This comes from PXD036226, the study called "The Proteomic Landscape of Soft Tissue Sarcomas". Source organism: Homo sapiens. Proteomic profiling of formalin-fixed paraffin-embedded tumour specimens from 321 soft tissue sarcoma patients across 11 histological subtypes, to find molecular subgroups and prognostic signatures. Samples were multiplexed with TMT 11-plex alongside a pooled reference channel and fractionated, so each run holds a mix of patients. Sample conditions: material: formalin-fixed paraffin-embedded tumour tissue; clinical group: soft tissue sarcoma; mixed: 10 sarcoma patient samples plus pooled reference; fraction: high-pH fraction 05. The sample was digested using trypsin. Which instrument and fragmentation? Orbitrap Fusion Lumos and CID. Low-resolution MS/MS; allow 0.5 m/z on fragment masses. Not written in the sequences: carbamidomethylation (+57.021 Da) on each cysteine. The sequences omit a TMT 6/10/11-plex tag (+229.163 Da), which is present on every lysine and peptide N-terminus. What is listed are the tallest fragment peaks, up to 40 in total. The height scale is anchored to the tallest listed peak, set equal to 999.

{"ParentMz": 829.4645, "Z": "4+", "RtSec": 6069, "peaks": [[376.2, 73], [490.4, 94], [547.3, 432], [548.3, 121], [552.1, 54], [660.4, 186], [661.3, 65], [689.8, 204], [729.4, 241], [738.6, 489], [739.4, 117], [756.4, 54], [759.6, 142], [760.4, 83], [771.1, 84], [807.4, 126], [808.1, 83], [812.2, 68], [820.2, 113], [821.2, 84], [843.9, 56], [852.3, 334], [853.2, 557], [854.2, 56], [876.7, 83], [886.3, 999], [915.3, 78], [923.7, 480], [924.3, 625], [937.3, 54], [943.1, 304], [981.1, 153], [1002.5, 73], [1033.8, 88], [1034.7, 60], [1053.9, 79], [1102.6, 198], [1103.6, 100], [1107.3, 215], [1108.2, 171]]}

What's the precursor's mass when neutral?
Applying (m/z − 1.00728) × 4 yields 3313.829 Da.

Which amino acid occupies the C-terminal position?
Lysine (K).

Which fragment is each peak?
853.2 b17(3+) | 738.6 b14(3+) | 923.7 b19(3+) | 547.3 y3 | 852.3 b10(2+) | 1107.3 b14(2+) | 1102.6 y8 | 660.4 y4 | 759.6 y5 | 807.4 y12(2+) | 548.3 y3+i | 1103.6 y8+i | 490.4 y2 | 1033.8 b13(2+) | 771.1 b15(3+) | 760.4 y5+i | 376.2 y1 | 661.3 y4+i | 552.1 y8(2+) | 937.3 y20(3+)

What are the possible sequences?
EFIYYADVKDPEHFPFVVLGNK
Match probability: 99%

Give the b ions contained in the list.
b10, b13, b14, b15, b17 and b19.

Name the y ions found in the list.
y1, y2, y3, y4, y5, y8, y12 and y20.

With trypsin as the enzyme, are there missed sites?
1, after K9.